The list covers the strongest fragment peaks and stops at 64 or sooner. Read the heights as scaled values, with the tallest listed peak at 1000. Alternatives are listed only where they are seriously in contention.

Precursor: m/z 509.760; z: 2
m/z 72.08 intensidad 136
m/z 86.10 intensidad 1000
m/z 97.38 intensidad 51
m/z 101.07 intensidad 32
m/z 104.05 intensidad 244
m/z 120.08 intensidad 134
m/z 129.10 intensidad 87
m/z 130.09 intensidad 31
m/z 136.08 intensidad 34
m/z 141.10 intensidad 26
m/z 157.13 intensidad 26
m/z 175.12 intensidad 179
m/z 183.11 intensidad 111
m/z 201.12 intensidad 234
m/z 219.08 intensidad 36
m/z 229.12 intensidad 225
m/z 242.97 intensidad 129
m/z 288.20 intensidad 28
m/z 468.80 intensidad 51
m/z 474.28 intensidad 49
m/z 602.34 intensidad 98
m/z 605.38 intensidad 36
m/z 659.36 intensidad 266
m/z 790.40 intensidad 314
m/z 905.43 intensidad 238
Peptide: LDMGQWIR
Chance of being right: 99%
Modified residues: none
Elemental formula: C45H71N13O12S
Calculated monoisotopic mass: 1017.5066 Da
Share of listed intensity explained: 77%
Bonds covered: 7 of 7
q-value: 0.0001
Source protein: Pre-mRNA-splicing factor CLF1 (CLF1, Q12309)
Residues: 63-70
Measured neutral mass: 1017.505 Da
Fragment assignments: 175.12 (y1) | 288.20 (y2) | 474.28 (y3) | 602.34 (y4) | 659.36 (y5) | 790.40 (y6) | 905.43 (y7) | 229.12 (b2) | 201.12 (a2) | 86.10 (Imm-L/I) | 101.07 (Imm-Q) | 104.05 (Imm-M)

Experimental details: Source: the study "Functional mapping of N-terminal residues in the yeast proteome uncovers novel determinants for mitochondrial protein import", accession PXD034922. The biological material was derived from Saccharomyces cerevisiae. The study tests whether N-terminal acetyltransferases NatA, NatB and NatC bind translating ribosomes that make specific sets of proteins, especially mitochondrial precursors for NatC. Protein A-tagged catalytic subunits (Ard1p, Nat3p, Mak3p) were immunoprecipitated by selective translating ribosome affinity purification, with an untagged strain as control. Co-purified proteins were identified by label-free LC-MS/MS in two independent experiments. Sample details: strain: BY4741; material: cells; genotype: NAT3-protein A tagged; treatment: bait Nat3p (NatB); extract: IgG affinity purification of translating ribosomes (sel-TRAP). Digestion was done with trypsin. Fragment spectra were generated by HCD and measured on Q Exactive.